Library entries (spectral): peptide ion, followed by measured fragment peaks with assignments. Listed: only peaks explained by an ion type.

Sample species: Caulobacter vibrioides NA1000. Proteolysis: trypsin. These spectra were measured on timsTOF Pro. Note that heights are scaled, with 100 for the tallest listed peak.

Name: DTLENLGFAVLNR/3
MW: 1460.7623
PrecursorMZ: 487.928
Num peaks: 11
289.163 6 y2
312.157 10 b3-18
402.245 47 y3
501.316 35 y4
555.234 6 b5-18
572.349 100 y5
573.244 6 b5
719.420 16 y6
726.329 22 b7-17
776.446 9 y7
889.535 12 y8
How sure: 99%